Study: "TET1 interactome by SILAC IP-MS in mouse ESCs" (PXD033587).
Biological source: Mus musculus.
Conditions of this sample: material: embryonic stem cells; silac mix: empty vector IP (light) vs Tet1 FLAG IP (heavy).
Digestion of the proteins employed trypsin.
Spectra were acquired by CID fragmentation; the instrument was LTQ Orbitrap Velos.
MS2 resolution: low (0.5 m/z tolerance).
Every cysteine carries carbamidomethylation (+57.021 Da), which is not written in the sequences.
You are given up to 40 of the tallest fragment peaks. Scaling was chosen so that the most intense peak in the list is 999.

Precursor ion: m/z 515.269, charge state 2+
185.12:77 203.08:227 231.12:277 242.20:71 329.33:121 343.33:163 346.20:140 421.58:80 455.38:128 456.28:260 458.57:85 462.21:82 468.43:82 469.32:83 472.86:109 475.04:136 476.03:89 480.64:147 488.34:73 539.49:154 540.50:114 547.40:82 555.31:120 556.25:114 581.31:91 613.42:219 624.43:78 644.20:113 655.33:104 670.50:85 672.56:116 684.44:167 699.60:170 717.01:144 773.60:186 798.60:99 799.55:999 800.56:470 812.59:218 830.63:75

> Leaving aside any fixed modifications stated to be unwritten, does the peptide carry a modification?
Yes. To report: a heavy SILAC label on K9.

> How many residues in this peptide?
Residues: 9.

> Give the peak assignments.
242.20 y2
343.33 y3
456.28 y4
555.31 y5
684.44 y6
799.55 y7
231.12 b2
346.20 b3
475.04 b4
203.08 a2
800.56 y7+i

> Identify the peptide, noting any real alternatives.
1) TEDEVLTSK(+8) [very strong]

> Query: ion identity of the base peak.
The ion at m/z 799.55 is y7, corresponding to the last 7 residues (DEVLTSK), charge 1+.

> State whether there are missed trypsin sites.
No, none.